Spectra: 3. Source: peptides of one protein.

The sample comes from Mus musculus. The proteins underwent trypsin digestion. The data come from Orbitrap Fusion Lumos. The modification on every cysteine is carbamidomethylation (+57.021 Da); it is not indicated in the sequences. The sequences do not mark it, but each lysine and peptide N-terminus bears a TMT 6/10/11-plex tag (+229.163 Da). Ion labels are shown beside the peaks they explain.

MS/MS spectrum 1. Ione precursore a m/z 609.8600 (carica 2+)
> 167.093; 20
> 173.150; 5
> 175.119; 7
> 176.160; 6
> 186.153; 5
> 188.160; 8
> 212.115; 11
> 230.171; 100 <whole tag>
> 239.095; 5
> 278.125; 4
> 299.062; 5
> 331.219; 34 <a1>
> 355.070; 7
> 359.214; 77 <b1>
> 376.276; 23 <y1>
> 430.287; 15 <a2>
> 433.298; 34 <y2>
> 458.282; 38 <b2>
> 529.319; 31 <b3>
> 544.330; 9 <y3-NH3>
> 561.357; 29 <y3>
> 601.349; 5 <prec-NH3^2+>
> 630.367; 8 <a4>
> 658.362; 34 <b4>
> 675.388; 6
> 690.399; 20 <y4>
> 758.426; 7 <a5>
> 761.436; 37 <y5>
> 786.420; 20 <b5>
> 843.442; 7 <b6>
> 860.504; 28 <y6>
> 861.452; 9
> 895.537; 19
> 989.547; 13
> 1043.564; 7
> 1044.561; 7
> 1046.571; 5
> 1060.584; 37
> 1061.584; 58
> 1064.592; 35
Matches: {"EVAEQGK": 0.99}

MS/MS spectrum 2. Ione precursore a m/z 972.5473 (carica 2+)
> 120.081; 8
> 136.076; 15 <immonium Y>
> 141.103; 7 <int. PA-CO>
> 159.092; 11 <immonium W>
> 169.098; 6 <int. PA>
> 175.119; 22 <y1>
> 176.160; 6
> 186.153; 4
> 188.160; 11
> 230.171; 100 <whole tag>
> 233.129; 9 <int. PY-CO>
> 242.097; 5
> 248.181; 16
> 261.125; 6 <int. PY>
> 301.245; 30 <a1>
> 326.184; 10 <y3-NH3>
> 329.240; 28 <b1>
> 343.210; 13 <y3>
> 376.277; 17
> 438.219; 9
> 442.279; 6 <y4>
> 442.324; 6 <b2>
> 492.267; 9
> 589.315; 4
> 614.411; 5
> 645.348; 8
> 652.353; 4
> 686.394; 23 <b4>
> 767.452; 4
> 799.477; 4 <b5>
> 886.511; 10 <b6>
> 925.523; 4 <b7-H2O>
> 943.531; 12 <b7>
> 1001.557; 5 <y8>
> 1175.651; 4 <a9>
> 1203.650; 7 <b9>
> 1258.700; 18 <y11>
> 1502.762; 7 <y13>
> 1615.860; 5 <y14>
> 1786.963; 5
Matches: {"VIEDLSGPYIWVPAR": 0.99}

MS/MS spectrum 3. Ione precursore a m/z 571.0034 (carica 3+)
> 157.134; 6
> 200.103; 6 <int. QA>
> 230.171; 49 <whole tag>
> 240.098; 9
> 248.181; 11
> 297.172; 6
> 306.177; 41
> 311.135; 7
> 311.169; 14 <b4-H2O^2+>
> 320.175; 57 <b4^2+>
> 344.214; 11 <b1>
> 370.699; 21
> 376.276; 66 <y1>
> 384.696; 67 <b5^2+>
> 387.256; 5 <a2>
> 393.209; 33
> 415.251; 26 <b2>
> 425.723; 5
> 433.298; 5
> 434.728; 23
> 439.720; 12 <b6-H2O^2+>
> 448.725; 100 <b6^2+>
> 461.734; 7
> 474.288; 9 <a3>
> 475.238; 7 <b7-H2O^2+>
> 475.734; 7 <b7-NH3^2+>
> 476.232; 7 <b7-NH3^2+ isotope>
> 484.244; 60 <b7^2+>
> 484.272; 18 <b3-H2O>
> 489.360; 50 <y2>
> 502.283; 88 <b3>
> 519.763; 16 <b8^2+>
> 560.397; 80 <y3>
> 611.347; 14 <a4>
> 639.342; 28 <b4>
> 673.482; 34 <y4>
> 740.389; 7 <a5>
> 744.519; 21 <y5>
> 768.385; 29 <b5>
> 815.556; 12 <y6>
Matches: {"NASHEQAAIALK": 0.99}

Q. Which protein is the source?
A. Disks large homolog 4 (Dlg4, Q62108).

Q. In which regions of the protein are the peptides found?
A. NASHEQAAIALK (369-380), EVAEQGK (618-624), VIEDLSGPYIWVPAR (707-721).

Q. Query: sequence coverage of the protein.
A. Coverage: 34 of 724 residues, 5%.